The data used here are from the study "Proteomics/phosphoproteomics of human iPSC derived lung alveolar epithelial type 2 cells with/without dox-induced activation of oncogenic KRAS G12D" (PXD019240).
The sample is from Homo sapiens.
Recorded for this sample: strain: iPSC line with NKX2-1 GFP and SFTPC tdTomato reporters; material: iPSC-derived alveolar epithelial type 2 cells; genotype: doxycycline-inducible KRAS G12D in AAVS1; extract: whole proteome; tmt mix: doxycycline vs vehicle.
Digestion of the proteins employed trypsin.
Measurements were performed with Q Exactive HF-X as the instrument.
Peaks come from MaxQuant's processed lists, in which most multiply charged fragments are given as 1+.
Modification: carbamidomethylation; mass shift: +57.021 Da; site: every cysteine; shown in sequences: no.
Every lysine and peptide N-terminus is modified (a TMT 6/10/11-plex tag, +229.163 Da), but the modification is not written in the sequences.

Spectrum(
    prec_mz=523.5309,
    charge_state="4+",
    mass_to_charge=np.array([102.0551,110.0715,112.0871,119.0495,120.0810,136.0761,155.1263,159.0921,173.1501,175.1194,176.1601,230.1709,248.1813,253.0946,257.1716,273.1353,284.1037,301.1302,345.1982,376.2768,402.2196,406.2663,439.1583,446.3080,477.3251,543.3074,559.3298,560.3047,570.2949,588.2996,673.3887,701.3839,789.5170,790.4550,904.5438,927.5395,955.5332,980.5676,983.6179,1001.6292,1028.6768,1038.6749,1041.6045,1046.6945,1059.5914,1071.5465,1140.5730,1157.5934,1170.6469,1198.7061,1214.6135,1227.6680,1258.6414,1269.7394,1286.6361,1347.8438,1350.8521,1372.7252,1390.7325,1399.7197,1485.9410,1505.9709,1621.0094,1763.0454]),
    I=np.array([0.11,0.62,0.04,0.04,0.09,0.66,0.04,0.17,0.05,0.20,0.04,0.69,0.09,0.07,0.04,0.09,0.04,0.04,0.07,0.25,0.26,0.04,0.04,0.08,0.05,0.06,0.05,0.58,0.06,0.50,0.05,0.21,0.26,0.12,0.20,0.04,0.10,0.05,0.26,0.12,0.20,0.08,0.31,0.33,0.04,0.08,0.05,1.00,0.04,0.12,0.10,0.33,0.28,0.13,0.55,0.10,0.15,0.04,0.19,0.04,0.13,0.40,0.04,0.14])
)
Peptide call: DGWLYGEHDVSKAR (99%)
Modified residues: only the fixed ones | Precursor mass error: -0.3 ppm | Intensity explained: 50% | Backbone bonds with an ion: 10 of 13 | Species: Homo sapiens
Marked peaks: intact tag 230.1709 | imm. Y 136.0761 | imm. H 110.0715 | a3 560.3047 | b3 588.2996 | y9 1227.6680 | y7 1041.6045 | y5 789.5170 | b2 402.2196 | b4 701.3839 | y1 175.1194 | y6 904.5438 | y10 1390.7325 | imm. W 159.0921 | imm. E 102.0551 | internal HD 253.0946 | b1 345.1982 | b3-18 570.2949 | a4 673.3887 | imm. R-17 112.0871 | internal GEHD 439.1583 | y8 1170.6469 | y10-18 1372.7252